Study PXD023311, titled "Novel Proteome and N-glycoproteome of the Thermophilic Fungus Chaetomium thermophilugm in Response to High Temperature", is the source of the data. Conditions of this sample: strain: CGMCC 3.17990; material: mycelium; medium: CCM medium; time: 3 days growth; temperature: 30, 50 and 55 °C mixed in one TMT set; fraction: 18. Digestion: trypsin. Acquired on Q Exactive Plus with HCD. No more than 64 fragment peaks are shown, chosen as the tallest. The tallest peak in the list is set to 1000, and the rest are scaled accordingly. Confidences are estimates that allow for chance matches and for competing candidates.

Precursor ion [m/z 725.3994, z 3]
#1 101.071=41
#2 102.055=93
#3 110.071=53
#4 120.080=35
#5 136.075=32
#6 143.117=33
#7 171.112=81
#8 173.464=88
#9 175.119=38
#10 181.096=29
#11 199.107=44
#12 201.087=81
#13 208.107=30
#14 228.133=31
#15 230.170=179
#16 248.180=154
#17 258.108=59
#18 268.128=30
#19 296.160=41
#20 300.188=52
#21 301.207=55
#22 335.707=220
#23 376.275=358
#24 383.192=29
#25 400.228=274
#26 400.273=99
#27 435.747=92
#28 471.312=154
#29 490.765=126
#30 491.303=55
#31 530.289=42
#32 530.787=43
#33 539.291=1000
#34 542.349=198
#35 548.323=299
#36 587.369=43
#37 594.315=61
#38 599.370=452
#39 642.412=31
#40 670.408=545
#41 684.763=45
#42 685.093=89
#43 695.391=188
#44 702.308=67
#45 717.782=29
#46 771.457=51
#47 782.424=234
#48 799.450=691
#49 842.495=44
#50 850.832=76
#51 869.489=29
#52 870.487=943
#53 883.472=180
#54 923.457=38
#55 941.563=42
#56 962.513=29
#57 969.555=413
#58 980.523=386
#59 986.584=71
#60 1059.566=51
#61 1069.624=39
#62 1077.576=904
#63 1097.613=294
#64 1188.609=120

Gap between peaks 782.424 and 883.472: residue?
They sit 101.048 apart, and that matches threonine (T) (residue mass 101.048).

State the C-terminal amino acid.
Lysine, i.e. K.

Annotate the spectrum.
376.28 [y1] | 491.30 [y2] | 548.32 [y3] | 695.39 [y4] | 782.42 [y5] | 883.47 [y6] | 980.52 [y7] | 490.77 [y7^2] | 1077.58 [y8] | 539.29 [y8^2] | 301.21 [b1] | 400.27 [b2] | 471.31 [b3] | 542.35 [b4] | 599.37 [b5] | 670.41 [b6] | 799.45 [b7] | 870.49 [b8] | 969.56 [b9] | 1097.61 [b10] | 962.51 [y7-H2O] | 1059.57 [y8-H2O] | 530.29 [y8-H2O^2] | 1188.61 [y9-NH3] | 594.32 [y9-H2O^2] | 642.41 [a6] | 771.46 [a7] | 842.50 [a8] | 941.56 [a9] | 1069.62 [a10] | 143.12 [internal VA-CO] | 171.11 [internal VA] | 181.10 [internal PT-H2O] | 199.11 [internal PT] | 201.09 [internal AE] | 228.13 [internal VQ] | 258.11 [internal GAE] | 296.16 [internal PPT] | 383.19 [internal PPTS] | 101.07 [imm. Q] | 102.06 [imm. E] | 120.08 [imm. F] | 230.17 [tag ion] | 530.79 [y8-H2O^2 M+1]

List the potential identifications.
[+229.1629]-AVAAGAEAVQPPTSFGDK[+229.1629]
Conf.: secure, 99%

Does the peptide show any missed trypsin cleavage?
Zero.

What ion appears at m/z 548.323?
At m/z 548.323 the ion is y3, which denotes the last 3 residues (GDK), charge 1+.